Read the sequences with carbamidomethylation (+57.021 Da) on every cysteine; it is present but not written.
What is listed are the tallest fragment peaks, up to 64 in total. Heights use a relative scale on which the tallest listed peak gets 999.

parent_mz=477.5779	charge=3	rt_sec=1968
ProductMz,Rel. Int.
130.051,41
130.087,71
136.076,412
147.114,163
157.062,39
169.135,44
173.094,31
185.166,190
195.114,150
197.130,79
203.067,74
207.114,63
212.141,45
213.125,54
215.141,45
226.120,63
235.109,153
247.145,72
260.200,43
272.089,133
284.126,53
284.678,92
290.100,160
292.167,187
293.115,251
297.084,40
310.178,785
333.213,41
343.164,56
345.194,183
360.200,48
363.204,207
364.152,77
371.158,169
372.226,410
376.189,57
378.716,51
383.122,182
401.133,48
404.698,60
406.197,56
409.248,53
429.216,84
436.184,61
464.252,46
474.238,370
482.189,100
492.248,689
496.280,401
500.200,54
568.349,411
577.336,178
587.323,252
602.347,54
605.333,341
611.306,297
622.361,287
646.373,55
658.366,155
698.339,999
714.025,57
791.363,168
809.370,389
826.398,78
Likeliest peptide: KAYELQSDSVYK
Assignment confidence: very strong
Next best: -
Modified residues: none
Molecular formula: C64H99N15O22
Calculated monoisotopic mass: 1429.7089 Da
Cleavages seen: 9 of 11
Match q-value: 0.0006
Protein's organism: Mus musculus
Matched peaks:
mz,ion
147.114,y1+
310.178,y2+
409.248,y3+
496.280,y4+
611.306,y5+
698.339,y6+
826.398,y7+
363.204,b3+
492.248,b4+
605.333,b5+
130.087,y1-NH3+
292.167,y2-H2O+
809.370,y7-NH3+
404.698,y7-H2O++
345.194,b3-H2O+
474.238,b4-H2O+
587.323,b5-H2O+
464.252,a4+
577.336,a5+
203.067,internal SD
207.114,internal AY-CO
235.109,internal AY
272.089,internal SDS-H2O
290.100,internal SDS
293.115,internal YE
364.152,internal AYE
406.197,internal YEL
136.076,Y immonium

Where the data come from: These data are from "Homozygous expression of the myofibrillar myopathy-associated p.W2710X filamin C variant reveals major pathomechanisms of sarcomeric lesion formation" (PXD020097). This one is from Mus musculus. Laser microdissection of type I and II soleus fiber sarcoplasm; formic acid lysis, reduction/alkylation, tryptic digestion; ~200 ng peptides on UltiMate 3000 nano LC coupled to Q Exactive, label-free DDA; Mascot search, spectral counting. Experimental condition: material: soleus muscle fiber sarcoplasm, laser-microdissected; extract: tryptic digest. Proteolytic enzyme: trypsin. The instrument used was Q Exactive.